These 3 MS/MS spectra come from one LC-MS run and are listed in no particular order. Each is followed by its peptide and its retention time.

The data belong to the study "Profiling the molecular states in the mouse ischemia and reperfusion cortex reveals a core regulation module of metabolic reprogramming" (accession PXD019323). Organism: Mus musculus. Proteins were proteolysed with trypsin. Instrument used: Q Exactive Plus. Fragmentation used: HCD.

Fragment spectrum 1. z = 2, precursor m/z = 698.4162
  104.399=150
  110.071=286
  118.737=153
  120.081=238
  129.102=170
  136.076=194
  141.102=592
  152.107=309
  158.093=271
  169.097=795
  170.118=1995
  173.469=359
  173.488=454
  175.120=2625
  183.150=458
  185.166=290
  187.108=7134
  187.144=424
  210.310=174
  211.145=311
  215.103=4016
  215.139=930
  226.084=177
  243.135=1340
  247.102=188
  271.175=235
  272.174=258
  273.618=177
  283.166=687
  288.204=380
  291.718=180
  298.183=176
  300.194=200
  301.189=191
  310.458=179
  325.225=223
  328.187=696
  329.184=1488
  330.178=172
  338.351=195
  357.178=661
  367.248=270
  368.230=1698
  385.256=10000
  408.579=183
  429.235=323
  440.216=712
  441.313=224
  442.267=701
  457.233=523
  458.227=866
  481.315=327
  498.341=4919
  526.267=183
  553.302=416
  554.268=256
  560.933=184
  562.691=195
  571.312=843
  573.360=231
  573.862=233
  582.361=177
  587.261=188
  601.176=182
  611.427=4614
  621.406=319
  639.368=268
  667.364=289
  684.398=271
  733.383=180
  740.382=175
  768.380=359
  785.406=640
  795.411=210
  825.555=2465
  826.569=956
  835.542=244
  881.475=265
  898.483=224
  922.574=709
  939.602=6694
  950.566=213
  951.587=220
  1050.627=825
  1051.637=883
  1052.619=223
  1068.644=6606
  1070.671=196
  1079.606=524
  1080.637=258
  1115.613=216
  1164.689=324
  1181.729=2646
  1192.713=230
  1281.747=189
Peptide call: DVLENK[hydroxyisobutyryl]LLPLR
Match confidence: fairly high
Competing matches: none in contention
Explained peaks:
  158.093 y1-NH3
  175.120 y1
  183.150 internal LP-CO
  187.108 a2
  211.145 internal LP
  215.103 b2
  215.139 internal LE-CO
  243.135 internal LE
  271.175 y2-NH3
  288.204 y2
  300.194 a3
  301.189 internal NK[hydroxyisobutyryl]-CO
  328.187 b3
  329.184 internal NK[hydroxyisobutyryl]
  357.178 internal LEN
  367.248 y3-H2O
  368.230 y3-NH3
  385.256 y3
  429.235 a4
  440.216 internal ENK[hydroxyisobutyryl]-H2O
  442.267 internal NK[hydroxyisobutyryl]L
  457.233 b4
  458.227 internal ENK[hydroxyisobutyryl]
  481.315 y4-NH3
  498.341 y4
  571.312 internal LENK[hydroxyisobutyryl]
  582.361 y9-H2O^2+
  611.427 y5
  768.380 b6-NH3
  785.406 b6
  825.555 y6
  898.483 b7
  922.574 y7-NH3
  939.602 y7
  1050.627 y8-H2O
  1051.637 y8-H2O isotope
  1068.644 y8
  1181.729 y9
Elution time: 45.9 minutes

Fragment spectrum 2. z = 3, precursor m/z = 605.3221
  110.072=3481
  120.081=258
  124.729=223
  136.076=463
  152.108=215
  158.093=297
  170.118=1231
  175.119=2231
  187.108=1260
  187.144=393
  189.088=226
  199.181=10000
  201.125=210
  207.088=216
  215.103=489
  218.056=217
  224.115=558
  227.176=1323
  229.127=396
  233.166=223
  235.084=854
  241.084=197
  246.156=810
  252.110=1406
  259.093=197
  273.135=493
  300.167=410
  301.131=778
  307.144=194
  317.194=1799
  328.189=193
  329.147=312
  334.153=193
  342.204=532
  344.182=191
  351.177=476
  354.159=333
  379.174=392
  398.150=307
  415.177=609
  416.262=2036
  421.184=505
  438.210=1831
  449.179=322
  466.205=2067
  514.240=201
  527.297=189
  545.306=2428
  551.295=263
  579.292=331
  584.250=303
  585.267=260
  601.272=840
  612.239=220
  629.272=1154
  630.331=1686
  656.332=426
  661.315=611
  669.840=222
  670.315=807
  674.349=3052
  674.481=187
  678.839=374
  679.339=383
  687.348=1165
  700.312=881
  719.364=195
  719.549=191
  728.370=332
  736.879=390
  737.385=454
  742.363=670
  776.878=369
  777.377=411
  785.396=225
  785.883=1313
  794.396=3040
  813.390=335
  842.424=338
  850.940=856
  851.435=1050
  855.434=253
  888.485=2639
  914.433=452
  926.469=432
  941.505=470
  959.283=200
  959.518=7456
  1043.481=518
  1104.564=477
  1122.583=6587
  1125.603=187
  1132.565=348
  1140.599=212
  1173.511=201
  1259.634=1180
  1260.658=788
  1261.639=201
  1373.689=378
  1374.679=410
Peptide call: LIDVNHYAK[hydroxyisobutyryl]EEVAAR
Match confidence: fairly high
Competing matches: none in contention
Explained peaks:
  110.072 immonium H
  136.076 immonium Y
  158.093 y1-NH3
  175.119 y1
  187.108 internal DV-CO
  199.181 a2
  215.103 internal DV
  224.115 internal NH-CO
  227.176 b2
  229.127 y2-NH3
  241.084 internal EE-H2O
  246.156 y2
  252.110 internal NH
  259.093 internal EE
  273.135 internal HY-CO
  300.167 y3-NH3
  301.131 internal HY
  317.194 y3
  328.189 internal IDV
  329.147 internal DVN
  342.204 b3
  344.182 internal K[hydroxyisobutyryl]E
  351.177 internal VNH
  415.177 internal NHY
  416.262 y4
  466.205 internal DVNH
  514.240 internal VNHY
  527.297 y5-H2O
  545.306 y5
  630.331 y10^2+
  656.332 y6-H2O
  674.349 y6
  678.839 y11-NH3^2+
  679.339 y11-NH3^2+ isotope
  687.348 y11^2+
  728.370 y12-NH3^2+
  736.879 y12^2+
  737.385 y12^2+ isotope
  785.396 y13-H2O^2+
  785.883 y13-NH3^2+
  794.396 y13^2+
  842.424 y14-NH3^2+
  850.940 y14^2+
  851.435 y14^2+ isotope
  855.434 b7
  888.485 y7
  926.469 b8
  941.505 y8-H2O
  959.518 y8
  1104.564 y9-H2O
  1122.583 y9
  1140.599 b9
  1259.634 y10
  1373.689 y11
Elution time: 24.8 minutes

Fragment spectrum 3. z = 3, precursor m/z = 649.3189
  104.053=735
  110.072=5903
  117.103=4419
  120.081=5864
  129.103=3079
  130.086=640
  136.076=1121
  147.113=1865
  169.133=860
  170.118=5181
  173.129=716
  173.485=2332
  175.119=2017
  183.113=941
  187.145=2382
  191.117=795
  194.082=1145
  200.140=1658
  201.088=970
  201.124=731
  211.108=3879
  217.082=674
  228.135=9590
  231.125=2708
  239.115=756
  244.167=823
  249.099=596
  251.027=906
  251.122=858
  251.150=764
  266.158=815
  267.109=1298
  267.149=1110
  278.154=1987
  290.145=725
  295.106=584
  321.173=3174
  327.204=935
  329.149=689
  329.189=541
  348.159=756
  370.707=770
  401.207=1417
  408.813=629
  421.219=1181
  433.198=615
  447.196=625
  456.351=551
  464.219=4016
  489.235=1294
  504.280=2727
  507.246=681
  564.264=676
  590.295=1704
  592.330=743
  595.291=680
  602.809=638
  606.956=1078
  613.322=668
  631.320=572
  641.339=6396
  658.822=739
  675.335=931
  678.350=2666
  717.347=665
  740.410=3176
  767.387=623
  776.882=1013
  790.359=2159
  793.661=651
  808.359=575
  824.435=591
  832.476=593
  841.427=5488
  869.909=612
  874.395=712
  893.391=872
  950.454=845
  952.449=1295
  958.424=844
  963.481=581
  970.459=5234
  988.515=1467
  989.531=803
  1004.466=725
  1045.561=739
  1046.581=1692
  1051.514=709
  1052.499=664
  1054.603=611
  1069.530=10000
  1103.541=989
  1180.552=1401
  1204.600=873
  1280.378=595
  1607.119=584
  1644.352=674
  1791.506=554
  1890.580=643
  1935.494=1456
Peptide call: KHEAFETDFTVHK[hydroxyisobutyryl]DR
Match confidence: fairly high
Competing matches: none in contention
Explained peaks:
  110.072 immonium H
  120.081 immonium F
  175.119 y1
  266.158 b2
  290.145 y2
  321.173 y4^2+
  348.159 internal EAF
  370.707 y5^2+
  504.280 y3
  595.291 b5-H2O
  602.809 y9^2+
  613.322 b5
  641.339 y4
  658.822 y10-NH3^2+
  740.410 y5
  824.435 y6-NH3
  958.424 b8
  988.515 y7
  1103.541 y8
  1204.600 y9
Elution time: 17.9 minutes